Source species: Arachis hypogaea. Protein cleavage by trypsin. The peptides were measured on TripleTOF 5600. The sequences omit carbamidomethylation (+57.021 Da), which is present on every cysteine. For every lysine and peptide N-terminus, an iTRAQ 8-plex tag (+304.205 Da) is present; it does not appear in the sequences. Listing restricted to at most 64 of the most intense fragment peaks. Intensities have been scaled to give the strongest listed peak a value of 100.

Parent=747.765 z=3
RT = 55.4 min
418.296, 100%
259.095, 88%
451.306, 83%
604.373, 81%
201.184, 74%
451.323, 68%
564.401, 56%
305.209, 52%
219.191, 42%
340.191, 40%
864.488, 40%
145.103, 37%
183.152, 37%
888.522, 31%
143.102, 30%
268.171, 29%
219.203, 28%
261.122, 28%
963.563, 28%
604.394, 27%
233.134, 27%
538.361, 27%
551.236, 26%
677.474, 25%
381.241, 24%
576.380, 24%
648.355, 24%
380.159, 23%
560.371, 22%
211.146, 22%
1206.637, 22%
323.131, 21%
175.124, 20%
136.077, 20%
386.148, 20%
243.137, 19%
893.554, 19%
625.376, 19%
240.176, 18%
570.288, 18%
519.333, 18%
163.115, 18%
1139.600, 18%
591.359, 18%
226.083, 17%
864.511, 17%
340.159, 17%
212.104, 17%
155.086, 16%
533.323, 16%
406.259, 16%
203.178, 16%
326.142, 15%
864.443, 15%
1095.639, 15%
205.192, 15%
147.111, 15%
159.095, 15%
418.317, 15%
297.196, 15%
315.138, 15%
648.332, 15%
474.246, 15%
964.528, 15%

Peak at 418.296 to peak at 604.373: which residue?
It works out to 186.077, which fits tryptophan (W) (residue mass 186.079).

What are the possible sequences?
IWPYVNEAASELIK [0.99]

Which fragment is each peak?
{"Y immonium": 136.077, "W immonium": 159.095, "intact tag": 305.209, "b1": 418.296, "y1": 451.323, "y2": 564.401, "a2": 576.380, "b2": 604.373, "y3": 677.474, "b4": 864.488, "y5": 893.554, "b5": 963.563, "b7": 1206.637}

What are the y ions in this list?
y1, y2, y3 and y5.

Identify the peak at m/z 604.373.
The identity of the m/z 604.373 peak is b2: the first 2 residues (IW), charge 1+.